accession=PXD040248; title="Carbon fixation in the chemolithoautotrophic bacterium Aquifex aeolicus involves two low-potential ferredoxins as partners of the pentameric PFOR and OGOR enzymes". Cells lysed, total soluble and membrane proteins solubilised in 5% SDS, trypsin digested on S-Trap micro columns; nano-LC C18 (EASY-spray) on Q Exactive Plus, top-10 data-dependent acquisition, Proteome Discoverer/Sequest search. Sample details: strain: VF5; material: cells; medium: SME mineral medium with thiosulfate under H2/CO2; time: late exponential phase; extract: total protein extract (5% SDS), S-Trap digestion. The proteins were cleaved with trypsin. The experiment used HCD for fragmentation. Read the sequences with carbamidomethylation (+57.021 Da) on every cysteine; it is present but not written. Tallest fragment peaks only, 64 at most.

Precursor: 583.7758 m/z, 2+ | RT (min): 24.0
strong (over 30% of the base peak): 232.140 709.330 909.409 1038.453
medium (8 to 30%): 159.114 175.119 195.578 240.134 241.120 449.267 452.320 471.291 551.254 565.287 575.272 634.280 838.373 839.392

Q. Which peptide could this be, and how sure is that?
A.
* KEAESAFGDGR 99%

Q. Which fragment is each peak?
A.
mz,ion
175.119,y1
232.140,y2
240.134,b2-18
241.120,b2-17
551.254,y5
709.330,y7
838.373,y8
909.409,y9
1038.453,y10

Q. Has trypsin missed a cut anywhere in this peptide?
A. missed=1; after K1.

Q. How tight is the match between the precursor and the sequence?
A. m/z calculated: 583.7755. Resulting error: +0.6 ppm.

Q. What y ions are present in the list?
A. y1, y2, y5, y7, y8, y9 and y10.

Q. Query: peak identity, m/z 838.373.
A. It is y8 at m/z 838.373: the last 8 residues (ESAFGDGR), charge 1+.